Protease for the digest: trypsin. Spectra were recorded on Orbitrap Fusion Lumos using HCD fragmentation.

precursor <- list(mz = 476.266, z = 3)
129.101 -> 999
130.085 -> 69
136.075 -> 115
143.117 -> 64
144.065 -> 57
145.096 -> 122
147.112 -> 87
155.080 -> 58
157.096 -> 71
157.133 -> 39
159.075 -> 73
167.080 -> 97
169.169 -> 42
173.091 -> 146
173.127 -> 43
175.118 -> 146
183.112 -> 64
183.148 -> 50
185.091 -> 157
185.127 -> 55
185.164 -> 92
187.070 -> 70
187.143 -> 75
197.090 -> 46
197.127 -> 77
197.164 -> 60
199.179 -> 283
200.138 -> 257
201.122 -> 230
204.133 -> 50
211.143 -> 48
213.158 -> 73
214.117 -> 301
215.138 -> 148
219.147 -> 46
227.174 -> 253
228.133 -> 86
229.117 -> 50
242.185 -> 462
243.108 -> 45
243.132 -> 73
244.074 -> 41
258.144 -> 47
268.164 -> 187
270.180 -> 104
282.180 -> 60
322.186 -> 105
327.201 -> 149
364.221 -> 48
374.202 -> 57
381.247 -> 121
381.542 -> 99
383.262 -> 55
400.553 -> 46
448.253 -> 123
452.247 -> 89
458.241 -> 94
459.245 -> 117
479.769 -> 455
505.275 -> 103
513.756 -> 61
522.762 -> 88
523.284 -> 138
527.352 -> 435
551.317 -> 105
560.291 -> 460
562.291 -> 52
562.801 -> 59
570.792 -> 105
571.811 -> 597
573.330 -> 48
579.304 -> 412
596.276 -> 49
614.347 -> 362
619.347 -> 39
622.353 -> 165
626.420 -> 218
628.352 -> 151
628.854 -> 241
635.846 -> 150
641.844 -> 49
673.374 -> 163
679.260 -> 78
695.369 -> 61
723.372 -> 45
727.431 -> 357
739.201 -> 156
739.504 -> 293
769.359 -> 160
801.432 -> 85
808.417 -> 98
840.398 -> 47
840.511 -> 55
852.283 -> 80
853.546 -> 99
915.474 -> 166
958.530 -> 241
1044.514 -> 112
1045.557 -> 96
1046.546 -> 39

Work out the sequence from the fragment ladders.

Converting the precursor at m/z 476.266 (3+) to neutral mass gives 1425.776 Da.

y ions: C-terminus first, starting mass water plus a proton (19.018):
y1 175.118: +156.100 = R
y2 322.186: +147.068 = F
y3 459.245: +137.059 = H
y4 560.291: +101.046 = T
y5 673.374: +113.083 = L/I
y6 801.432: +128.058 = Q
y7 915.474: +114.042 = N
y8 1044.514: +129.040 = E
Subtracting the last y ion from MH+: 382.27 = a gap (residues unknown)

b ions read from the N-terminal end; the starting point is a proton (1.007):
b1 157.096: +156.089 = V with the terminal +57.02
b2 270.180: +113.084 = L/I
b3 383.262: +113.082 = L/I

It matches [+57.0215]-VLLENQITHFR, which is 1425.773 Da by calculation. The steps do not tell L from I, so the letters chosen there are not shown by the ladders.

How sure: probable
Peak identities: 175.118 (y1 +R); 322.186 (y2 +F); 459.245 (y3 +H); 560.291 (y4 +T); 673.374 (y5 +I); 801.432 (y6 +Q); 915.474 (y7 +N); 458.241 (y7(2+)); 1044.514 (y8 +E); 522.762 (y8(2+)); 579.304 (y9(2+) +L); 635.846 (y10(2+) +L); 157.096 (b1 +[+57.0215]-V); 270.180 (b2 +L); 383.262 (b3 +L); 513.756 (y8-H2O(2+)); 570.792 (y9-NH3(2+)); 129.101 (a1); 242.185 (a2)